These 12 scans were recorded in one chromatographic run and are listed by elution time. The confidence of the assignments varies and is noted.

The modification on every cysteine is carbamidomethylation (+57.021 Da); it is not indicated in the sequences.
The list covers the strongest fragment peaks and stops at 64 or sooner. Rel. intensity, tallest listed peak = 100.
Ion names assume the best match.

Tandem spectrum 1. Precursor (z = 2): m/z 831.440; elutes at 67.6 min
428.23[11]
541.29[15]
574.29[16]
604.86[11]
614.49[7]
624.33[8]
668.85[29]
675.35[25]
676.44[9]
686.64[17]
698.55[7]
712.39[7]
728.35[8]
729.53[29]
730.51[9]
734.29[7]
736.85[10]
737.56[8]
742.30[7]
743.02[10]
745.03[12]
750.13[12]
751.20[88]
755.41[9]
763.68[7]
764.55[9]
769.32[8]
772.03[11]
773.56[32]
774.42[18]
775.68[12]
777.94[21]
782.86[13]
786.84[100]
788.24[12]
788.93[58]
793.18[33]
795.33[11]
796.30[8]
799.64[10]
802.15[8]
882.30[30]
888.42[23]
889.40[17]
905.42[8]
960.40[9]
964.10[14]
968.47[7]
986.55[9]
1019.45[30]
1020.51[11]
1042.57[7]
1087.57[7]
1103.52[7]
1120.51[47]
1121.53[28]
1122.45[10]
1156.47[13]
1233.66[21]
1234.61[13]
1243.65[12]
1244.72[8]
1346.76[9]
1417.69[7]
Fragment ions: 574.29 = y5 | 675.35 = y6 | 774.42 = y7 | 888.42 = y8 | 1019.45 = y9 | 1120.51 = y10 | 1233.66 = y11 | 1346.76 = y12 | 1417.69 = y13 | 428.23 = b4 | 541.29 = b5 | 986.55 = b9 | 1087.57 = b10 | 1243.65 = b11 | 751.20 = b13(2+) | 786.84 = b14(2+) | 1103.52 = y10-NH3 | 624.33 = b6-H2O | 755.41 = b7-H2O | 968.47 = b9-H2O | 614.49 = a6 | 773.56 = y14(2+) or b7 | 676.44 = y6 iso1 | 889.40 = y8 iso1 | 1020.51 = y9 iso1 | 1121.53 = y10 iso1 | 1234.61 = y11 iso1 | 1244.72 = b11 iso1
Putative peptide: DKALLTMNVTRQEAA via the M+1 peak
P(correct): 0.99
Elemental formula: C69H121N21O24S
Calculated mass: 1659.8614 Da
Residues the ladder does not order: D1-K2, Q12-E13

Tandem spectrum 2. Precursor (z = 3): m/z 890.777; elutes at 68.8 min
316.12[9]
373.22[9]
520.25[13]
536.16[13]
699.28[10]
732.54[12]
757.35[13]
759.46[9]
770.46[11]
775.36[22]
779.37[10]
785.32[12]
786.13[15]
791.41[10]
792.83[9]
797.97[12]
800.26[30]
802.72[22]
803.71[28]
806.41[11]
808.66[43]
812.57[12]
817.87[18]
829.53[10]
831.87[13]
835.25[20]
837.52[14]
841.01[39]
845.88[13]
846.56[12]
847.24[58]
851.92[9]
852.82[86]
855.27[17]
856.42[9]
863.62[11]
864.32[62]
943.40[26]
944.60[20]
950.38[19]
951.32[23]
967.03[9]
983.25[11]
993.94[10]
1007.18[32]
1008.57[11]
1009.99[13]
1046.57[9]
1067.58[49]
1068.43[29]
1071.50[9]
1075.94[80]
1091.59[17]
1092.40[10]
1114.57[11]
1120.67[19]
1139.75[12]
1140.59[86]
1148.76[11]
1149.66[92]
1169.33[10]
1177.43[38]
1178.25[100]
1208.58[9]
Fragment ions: 316.12 = y3 | 373.22 = y4 | 536.16 = y5 | 943.40 = y8 | 1071.50 = y9 | 1208.58 = y10 | 950.38 = y16(2+) | 1007.18 = y17(2+) | 1075.94 = y18(2+) | 520.25 = b4 | 770.46 = b6 | 1114.57 = b9 | 800.26 = b13(2+) | 864.32 = b14(2+) | 993.94 = b16(2+) | 1067.58 = b17(2+) | 1177.43 = b19(2+)
Putative peptide: DFKEHLTSRSPYHKPYFYGPSI via the M+1 peak
P(correct): 0.99
Elemental formula: C126H177N31O34
Calculated mass: 2668.3074 Da
Residues the ladder does not order: D1-E4, T7-R9, S10-Y12, P15-Y16, P20-I22

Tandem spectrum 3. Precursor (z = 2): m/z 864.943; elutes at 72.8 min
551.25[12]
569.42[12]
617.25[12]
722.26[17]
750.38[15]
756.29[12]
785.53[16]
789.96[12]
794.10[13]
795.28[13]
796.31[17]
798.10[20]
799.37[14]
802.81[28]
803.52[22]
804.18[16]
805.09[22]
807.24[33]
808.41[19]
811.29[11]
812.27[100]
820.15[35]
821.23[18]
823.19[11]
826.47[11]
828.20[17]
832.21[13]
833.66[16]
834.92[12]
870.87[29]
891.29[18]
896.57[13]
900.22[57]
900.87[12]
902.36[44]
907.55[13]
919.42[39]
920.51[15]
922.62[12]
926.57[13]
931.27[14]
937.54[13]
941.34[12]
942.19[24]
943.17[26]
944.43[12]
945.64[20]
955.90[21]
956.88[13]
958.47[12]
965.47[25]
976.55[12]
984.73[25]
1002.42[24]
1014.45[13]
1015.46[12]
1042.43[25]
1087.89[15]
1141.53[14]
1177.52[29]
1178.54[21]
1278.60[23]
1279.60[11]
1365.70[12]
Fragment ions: 551.25 = y5 | 941.34 = y8 | 1042.43 = y9 | 1141.53 = y10 | 807.24 = y15(2+) | 1014.45 = b10 | 1177.52 = b11 | 1278.60 = b12 | 1365.70 = b13 | 812.27 = b15(2+) | 1178.54 = b11 iso1 | 1279.60 = b12 iso1
Putative peptide: DTVGTLVTRAYTSKES via the M+1 peak
P(correct): 0.99
Elemental formula: C73H122N20O28
Calculated mass: 1726.8737 Da
Residues the ladder does not order: T2-L6, R9-A10, K14-E15

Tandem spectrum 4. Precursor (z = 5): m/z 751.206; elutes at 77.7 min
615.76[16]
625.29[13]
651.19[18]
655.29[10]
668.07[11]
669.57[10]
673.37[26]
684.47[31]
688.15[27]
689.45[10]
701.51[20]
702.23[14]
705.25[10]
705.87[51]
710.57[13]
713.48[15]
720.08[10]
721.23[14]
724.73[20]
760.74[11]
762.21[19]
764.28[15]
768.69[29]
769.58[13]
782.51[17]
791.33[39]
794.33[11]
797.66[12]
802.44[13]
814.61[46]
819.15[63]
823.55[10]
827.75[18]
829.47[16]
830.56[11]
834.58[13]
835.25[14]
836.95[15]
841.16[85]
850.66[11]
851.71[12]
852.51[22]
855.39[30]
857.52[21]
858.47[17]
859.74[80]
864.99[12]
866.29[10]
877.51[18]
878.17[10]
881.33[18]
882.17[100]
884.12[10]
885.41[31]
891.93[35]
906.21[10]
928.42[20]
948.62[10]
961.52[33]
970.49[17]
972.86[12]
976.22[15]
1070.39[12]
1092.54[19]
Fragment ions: 857.52 = y8 | 970.49 = y9 | 819.15 = y16(2+) | 705.87 = b18(3+) | 814.61 = b22(3+) | 885.41 = b24(3+)
Putative peptide: DLYSINHGQVEMNPRRFGGTAPLVKLGAHFKKVA via the M+1 peak
P(correct): 0.85
Elemental formula: C169H268N50O45S
Calculated mass: 3749.9940 Da
Residues the ladder does not order: D1-G18, G19-P22, L23-V24, G27-A34

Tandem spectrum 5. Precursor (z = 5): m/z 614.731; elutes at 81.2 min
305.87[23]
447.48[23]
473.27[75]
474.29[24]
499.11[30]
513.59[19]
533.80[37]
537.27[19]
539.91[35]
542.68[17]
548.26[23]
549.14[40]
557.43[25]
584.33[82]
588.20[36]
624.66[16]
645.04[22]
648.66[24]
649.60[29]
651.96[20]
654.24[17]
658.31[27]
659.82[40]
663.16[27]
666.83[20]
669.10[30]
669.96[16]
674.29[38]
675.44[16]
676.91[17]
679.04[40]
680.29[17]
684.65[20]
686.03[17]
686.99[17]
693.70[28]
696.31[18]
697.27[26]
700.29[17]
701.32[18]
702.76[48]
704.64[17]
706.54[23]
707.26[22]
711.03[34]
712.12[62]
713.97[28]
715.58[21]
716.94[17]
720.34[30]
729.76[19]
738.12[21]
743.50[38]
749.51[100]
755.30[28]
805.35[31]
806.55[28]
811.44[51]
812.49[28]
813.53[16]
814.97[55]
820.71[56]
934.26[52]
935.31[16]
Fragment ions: 473.27 = y4 | 305.87 = y5(2+) | 447.48 = y8(2+) | 651.96 = b10(2+) | 700.29 = b11(2+) | 934.26 = b15(2+) | 702.76 = b17(3+) | 820.71 = b21(3+) | 474.29 = y4 iso1
Putative peptide: DIERVFEEFHPRVVIHTASPVHNLAR via the M+1 peak
P(correct): 0.90
Elemental formula: C138H214N42O38
Calculated mass: 3067.6104 Da
Residues the ladder does not order: D1-H10, R12-I15, H16-T17, S19-V21, N23-R26

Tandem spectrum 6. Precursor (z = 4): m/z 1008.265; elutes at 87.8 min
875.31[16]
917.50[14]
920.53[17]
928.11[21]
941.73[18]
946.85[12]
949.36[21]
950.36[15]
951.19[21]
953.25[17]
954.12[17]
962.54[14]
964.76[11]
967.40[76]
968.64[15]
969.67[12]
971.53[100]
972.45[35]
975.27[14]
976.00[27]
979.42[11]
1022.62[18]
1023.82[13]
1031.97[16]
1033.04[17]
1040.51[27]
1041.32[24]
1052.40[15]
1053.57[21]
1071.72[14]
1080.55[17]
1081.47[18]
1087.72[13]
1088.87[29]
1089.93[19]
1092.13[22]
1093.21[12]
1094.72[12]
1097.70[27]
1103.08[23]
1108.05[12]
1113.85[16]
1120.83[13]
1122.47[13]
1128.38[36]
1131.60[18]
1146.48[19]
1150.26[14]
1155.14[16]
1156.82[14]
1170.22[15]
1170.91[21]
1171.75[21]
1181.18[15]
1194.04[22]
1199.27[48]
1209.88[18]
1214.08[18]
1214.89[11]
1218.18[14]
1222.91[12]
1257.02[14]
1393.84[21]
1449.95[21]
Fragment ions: 875.31 = y8 | 1097.70 = y20(2+) | 1199.27 = y32(3+) | 1449.95 = b26(2+) | 1128.38 = b30(3+) | 1131.60 = y10 or b20(2+)
Putative peptide: DTSMSAYMSSRKTFEINPKSPIIAELKKKVEENGAE via the M+1 peak
P(correct): 0.90
Elemental formula: C174H286N46O59S2
Calculated mass: 4028.0235 Da
Residues the ladder does not order: D1-M4, S5-I16, N17-L26, K29-V30, E31-E36

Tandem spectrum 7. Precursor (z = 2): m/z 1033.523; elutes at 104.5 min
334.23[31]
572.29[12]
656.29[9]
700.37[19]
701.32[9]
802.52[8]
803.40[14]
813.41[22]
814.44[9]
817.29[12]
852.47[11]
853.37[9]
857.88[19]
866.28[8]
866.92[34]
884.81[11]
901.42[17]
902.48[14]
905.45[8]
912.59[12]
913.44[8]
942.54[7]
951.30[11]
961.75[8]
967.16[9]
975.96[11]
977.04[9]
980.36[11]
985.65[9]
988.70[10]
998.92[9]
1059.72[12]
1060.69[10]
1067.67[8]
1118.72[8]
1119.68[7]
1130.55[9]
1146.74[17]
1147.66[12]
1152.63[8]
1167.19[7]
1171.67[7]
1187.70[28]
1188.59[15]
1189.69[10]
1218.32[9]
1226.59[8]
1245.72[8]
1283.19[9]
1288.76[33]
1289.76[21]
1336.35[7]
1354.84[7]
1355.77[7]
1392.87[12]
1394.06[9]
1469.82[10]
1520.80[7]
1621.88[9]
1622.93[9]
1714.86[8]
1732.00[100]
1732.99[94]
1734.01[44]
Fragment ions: 334.23 = y3 | 905.45 = y8 | 1146.74 = y10 | 1245.72 = y11 | 1392.87 = y12 | 1520.80 = y14 | 1621.88 = y15 | 975.96 = y18(2+) | 1354.84 = b13 | 1469.82 = b14 | 817.29 = b15(2+) | 1732.00 = b16 | 866.92 = b16(2+) | 656.29 = b7-NH3 | 802.52 = b8-H2O | 803.40 = b8-NH3 | 901.42 = b9-H2O | 1714.86 = b16-NH3 | 1147.66 = y10 iso1 | 1355.77 = b13 iso1 | 1394.06 = y12 iso1 | 1622.93 = y15 iso1 | 1732.99 = b16 iso1
Putative peptide: DNTITGAFVIKGHDYVPAF via the M+1 peak
P(correct): 0.90
Other candidates: DN[Deamidated]TITGAFVIKGHDYVPAF (0.05)
The 1 Da shift has two readings: isotope or deamidation.
Elemental formula: C96H141N23O28
Calculated mass: 2064.0316 Da
Residues the ladder does not order: N2-I4, G6-A7, I10-K11, G12-H13, P17-F19

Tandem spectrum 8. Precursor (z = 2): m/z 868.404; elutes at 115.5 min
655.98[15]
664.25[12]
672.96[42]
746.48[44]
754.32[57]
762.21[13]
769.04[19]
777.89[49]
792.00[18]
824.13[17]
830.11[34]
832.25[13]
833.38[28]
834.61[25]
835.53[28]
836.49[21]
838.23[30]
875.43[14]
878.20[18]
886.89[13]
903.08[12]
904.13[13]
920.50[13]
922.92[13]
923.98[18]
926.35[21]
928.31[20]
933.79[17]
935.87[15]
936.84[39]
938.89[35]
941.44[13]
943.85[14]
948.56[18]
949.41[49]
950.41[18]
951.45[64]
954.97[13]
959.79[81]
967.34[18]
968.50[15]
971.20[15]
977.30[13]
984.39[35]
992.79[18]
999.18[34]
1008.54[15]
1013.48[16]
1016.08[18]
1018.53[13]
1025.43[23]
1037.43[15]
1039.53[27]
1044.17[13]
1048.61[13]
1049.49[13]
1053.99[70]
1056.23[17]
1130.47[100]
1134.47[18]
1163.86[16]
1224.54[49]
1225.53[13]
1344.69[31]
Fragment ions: 1134.47 = y9 | 1344.69 = y11 | 672.96 = y11(2+) | 746.48 = y12(2+) | 762.21 = b6 | 875.43 = b7 | 1224.54 = b10 | 777.89 = b13(2+) | 1225.53 = b10 iso1
Putative peptide: DEFPLCIHLVSNEY
P(correct): 0.90
Elemental formula: C78H114N18O25S
Calculated mass: 1734.7923 Da
Residues the ladder does not order: D1-E2, P4-L5, H8-V10, S11-E13

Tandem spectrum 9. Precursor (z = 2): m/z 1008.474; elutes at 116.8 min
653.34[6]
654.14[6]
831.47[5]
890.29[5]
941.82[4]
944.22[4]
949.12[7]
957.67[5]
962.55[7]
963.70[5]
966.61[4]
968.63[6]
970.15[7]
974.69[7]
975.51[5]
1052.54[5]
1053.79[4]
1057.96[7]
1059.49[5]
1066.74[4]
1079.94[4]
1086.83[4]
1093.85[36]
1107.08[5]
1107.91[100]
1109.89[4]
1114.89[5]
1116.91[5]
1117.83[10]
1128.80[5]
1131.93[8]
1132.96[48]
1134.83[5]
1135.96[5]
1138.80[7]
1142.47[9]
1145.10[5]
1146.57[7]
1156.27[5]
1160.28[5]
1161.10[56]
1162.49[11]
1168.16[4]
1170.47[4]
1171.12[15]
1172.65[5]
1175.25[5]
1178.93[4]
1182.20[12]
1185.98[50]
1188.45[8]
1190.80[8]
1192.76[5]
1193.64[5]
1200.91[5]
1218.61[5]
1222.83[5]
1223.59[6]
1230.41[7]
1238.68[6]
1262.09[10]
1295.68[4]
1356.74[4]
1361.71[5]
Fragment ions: no assignments
Putative peptide: no reliable match

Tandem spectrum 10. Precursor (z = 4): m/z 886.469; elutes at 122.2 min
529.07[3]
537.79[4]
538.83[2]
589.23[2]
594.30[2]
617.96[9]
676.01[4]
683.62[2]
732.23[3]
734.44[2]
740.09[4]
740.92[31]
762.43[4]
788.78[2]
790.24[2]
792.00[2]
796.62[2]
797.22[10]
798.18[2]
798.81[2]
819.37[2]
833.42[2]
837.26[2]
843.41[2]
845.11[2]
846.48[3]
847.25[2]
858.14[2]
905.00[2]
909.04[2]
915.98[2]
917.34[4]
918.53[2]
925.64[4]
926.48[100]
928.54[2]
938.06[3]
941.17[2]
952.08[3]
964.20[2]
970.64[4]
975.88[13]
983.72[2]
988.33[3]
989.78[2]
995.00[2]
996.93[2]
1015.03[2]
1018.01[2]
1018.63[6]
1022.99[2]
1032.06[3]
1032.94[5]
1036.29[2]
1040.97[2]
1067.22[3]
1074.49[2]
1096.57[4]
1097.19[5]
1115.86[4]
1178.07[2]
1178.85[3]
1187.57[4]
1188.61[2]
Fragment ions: 926.48 = y17(2+) | 617.96 = y17(3+) | 975.88 = y18(2+) | 1032.06 = y19(2+) | 1096.57 = y20(2+) | 732.23 = b6 | 1187.57 = b10 | 797.22 = b13(2+) | 1188.61 = b10 iso1
Putative peptide: DPMFQLVSRLYEIVPGVLTEHGKTKNPYPNV via the M+1 peak
P(correct): 0.70
Other candidates: DPMFQLVSRLYEIVPGVLTEHGKTKN[Deamidated]PYPNV (0.15); DPMFQLVSRLYEIVPGVLTEHGKTKNPYPN[Deamidated]V (0.05)
The 1 Da shift has two readings: isotope or deamidation.

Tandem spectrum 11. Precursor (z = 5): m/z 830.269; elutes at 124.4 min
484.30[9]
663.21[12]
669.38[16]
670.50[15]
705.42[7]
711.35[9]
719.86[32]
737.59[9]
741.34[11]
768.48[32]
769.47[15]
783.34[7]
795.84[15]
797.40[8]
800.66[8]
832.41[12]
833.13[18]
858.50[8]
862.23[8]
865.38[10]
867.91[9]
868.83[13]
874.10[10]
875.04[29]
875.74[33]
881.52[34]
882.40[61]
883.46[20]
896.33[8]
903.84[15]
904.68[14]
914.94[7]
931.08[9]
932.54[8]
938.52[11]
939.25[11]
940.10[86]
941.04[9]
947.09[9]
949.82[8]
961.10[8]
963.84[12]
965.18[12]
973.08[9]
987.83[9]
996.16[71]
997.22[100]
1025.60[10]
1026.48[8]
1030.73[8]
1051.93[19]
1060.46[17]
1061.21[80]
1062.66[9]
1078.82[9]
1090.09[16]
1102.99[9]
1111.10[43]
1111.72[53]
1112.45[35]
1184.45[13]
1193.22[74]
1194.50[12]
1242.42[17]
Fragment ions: 996.16 = y17(2+) | 1111.10 = y19(2+) | 741.34 = y19(3+) | 1242.42 = y21(2+) | 484.30 = b4 | 669.38 = b6 | 768.48 = b7 | 881.52 = b8 | 938.52 = b9 | 1025.60 = b10 | 663.21 = b13(2+) | 882.40 = b17(2+) | 963.84 = b18(2+) | 1078.82 = b20(2+) | 719.86 = b14(2+) or b20(3+) | 769.47 = b7 iso1 | 1026.48 = b10 iso1
Putative peptide: DRLVGQVLGSKGNLPEVYTELEINYFLLRRLLGVKSG via the M+1 peak
P(correct): 0.85
Elemental formula: C188H309N51O54
Calculated mass: 4145.3001 Da
Residues the ladder does not order: D1-V4, G5-Q6, K11-N13, L14-E16, T19-E20, L21-G37

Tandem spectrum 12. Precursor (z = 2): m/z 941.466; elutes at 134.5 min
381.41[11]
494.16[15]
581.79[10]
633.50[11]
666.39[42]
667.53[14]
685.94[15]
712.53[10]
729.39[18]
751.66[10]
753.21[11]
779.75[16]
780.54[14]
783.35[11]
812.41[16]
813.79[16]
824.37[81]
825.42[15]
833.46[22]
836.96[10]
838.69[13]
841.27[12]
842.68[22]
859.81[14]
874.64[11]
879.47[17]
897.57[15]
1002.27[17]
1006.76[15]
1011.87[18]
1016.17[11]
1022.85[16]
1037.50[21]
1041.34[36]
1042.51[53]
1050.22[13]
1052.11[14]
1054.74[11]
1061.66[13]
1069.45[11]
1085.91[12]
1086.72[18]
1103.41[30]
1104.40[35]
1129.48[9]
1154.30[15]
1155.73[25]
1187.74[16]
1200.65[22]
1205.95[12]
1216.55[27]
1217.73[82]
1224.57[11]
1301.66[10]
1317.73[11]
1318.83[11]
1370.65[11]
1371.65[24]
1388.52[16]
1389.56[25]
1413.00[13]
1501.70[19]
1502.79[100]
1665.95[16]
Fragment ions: 494.16 = y4 | 666.39 = y6 | 1041.34 = y9 | 841.27 = b7 | 1103.41 = b9 | 1216.55 = b10 | 1317.73 = b11 | 1388.52 = b12 | 1501.70 = b13 | 824.37 = b7-NH3 | 1370.65 = b12-H2O | 1371.65 = b12-NH3 | 667.53 = y6 iso1 | 825.42 = b7-NH3 iso1
Putative peptide: DNLQQEIDFLTALYQA
P(correct): 0.90
Elemental formula: C84H128N20O29
Calculated mass: 1880.9156 Da
Residues the ladder does not order: D1-I7, D8-F9, Y14-A16

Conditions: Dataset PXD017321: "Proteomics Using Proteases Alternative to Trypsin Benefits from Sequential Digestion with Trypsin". This one is from Schizosaccharomyces pombe OY26. Sample conditions: strain: oy26; material: whole cell lysate; extract: in-gel digest with AspN. Proteins were subjected to digestion with Asp-N. The instrument was LTQ Orbitrap Elite, and the fragmentation method was CID. Fragment m/z values are accurate only to about 0.5.